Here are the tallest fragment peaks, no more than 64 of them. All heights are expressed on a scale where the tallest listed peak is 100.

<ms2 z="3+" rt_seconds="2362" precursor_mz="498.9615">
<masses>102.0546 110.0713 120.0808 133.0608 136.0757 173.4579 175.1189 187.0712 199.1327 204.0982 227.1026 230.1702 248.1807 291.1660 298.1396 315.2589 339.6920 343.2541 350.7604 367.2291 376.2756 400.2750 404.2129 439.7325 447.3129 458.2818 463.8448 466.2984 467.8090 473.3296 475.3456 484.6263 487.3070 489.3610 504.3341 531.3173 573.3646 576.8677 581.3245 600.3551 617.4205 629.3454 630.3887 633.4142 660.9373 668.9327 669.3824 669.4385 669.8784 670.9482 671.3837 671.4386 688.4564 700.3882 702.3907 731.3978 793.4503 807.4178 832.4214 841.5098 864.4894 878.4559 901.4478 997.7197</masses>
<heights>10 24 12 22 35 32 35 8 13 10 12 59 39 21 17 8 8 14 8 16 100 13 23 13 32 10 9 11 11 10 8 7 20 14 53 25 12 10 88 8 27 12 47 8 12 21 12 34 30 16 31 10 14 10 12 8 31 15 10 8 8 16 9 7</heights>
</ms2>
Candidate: [+229.1629]-HVDPEALQK[+229.1629]
Reliability: firm, 99%
Calculated monoisotopic mass: 1493.8608 Da
Matched intensity: 41%
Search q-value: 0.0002
From protein: Sperm microtubule inner protein 6 (SPMIP6, Q8NCR6)
Organism: Homo sapiens
Measured neutral mass: 1493.863 Da
Residues whose order the peaks leave open: none
Assignments:
- 102.0546: Imm-E
- 110.0713: Imm-H
- 230.1702: whole tag
- 291.1660: b3++
- 298.1396: int. PEA
- 339.6920: b4++
- 367.2291: b1
- 376.2756: y1
- 404.2129: b5++
- 439.7325: b6++
- 466.2984: b2
- 487.3070: y2-NH3
- 504.3341: y2
- 581.3245: b3
- 617.4205: y3
- 688.4564: y4
- 807.4178: b5
- 878.4559: b6

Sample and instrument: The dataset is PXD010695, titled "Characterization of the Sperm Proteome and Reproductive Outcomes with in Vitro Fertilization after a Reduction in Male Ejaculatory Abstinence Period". Organism: Homo sapiens. Conditions of this sample: material: sperm from semen; clinical group: normal. The peptides result from digestion with trypsin. Instrument: Orbitrap Fusion; fragmentation: HCD.